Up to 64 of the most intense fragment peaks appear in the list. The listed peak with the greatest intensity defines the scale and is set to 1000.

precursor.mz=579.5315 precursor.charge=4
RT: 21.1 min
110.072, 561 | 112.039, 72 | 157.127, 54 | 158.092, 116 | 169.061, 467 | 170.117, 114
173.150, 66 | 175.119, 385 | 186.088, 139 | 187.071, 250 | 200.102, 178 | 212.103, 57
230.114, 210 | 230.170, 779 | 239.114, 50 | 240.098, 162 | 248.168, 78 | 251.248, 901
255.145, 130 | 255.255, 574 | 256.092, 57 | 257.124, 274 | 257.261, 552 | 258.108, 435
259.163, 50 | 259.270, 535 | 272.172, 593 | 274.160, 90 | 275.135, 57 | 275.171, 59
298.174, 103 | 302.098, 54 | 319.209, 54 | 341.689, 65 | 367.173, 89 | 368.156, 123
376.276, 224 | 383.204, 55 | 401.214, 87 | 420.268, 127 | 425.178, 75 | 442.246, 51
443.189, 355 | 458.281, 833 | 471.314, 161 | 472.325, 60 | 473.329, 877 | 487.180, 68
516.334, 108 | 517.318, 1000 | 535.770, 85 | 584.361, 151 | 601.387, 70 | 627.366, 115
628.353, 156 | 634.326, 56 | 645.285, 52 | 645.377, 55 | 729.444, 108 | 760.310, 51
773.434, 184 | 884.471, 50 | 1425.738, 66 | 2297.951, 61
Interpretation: (tmt)-K(succ)HSEK(tmt)EEEDEDEPR (prob. 90%)
Mods: a TMT 6/10/11-plex tag on the N-terminus, succinylation on K1 and a TMT 6/10/11-plex tag on K5; Chemical formula: C90[13C]8H153N23[15N]2O39; Calculated monoisotopic mass: 2314.0967 Da; Precursor error: +0.1 ppm; Backbone bonds with an ion: 8 of 13
Ions assigned: 175.119 y1; 272.172 y2; 401.214 y3; 645.285 y5; 760.310 y6; 458.281 b1; 298.174 b2++; 341.689 b3++; 158.092 y1-NH3; 255.145 y2-NH3; 383.204 y3-H2O; 110.072 H immonium; 230.170 whole tag

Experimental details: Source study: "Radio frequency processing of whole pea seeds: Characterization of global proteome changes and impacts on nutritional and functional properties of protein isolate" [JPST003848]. Sample organism: Lathyrus oleraceus subsp. oleraceus. Conditions of this sample: material: seed protein isolate. Enzyme: trypsin. Acquired on Q Exactive.